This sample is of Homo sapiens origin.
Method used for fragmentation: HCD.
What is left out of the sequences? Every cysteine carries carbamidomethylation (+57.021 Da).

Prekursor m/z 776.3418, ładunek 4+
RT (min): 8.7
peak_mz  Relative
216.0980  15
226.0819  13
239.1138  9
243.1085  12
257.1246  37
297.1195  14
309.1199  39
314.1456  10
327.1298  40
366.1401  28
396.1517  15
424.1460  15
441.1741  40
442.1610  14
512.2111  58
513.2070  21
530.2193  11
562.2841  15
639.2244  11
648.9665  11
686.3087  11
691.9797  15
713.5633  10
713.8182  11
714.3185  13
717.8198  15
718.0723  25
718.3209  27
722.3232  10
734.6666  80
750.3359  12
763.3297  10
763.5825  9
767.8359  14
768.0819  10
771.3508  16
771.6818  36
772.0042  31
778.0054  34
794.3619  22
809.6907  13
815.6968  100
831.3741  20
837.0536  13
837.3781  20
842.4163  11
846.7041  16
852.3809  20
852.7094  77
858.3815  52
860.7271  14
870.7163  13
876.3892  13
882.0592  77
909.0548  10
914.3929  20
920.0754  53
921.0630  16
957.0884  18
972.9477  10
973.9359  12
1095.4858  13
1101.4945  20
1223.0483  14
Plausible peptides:
1. ESQNAQDQGAEM[Oxidation]DKSSQETQRSEHKTH, 90%
Mods: oxidation on M12; Monoisotopic mass: 3101.3341 Da; Mass error: +1.3 ppm; Bond coverage: 10 of 26; From protein: Perilipin-2 (PLIN2, Q99541); Location: 411-437; Protein's organism: Homo sapiens; Observed mass: 3101.338 Da; Order not fixed by the main ion series: E1-S2, D7-Q8, G9-A10, M12-E18, T19-K25, T26-H27
Matched peaks: 257.12 [y2+], 562.28 [y9++], 972.95 [y16++], 648.97 [y16+++], 691.98 [y17+++], 1101.49 [y19++], 734.67 [y19+++], 1223.05 [y21++], 815.70 [y21+++], 858.38 [y22+++], 882.06 [y23+++], 920.08 [y24+++], 722.32 [y25++++], 530.22 [b5+], 239.11 [y2-H2O+], 327.13 [b3-H2O+], 441.17 [b4-H2O+], 442.16 [b4-NH3+], 512.21 [b5-H2O+], 216.10 [internal SQ], 243.11 [internal QN], 314.15 [internal QNA]